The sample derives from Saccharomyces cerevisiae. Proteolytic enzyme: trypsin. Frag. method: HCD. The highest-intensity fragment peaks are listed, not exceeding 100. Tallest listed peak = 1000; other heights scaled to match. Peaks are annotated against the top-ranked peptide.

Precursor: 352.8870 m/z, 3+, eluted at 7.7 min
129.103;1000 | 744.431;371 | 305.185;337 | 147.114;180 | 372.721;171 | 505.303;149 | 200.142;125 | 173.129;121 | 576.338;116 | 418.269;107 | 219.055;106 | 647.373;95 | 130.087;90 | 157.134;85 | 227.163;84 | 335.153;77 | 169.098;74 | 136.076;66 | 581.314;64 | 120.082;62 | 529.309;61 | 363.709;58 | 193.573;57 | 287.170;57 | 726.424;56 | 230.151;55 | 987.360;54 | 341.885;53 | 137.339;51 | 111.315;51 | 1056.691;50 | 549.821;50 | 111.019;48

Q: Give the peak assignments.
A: 147.114 (y1), 305.185 (y3), 418.269 (y4), 505.303 (y5), 576.338 (y6), 647.373 (y7), 744.431 (y8), 372.721 (y8++), 129.103 (y1-H2O), 130.087 (y1-NH3), 230.151 (y2-H2O), 287.170 (y3-H2O), 726.424 (y8-H2O), 157.134 (a2), 169.098 (int PA), 200.142 (int AK)

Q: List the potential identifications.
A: LAKPAASIGTK 99%

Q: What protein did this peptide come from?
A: ATP-dependent clpX-like chaperone, mitochondrial (MCX1, P38323), residues 210 to 220.

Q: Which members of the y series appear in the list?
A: y1, y3, y4, y5, y6, y7 and y8.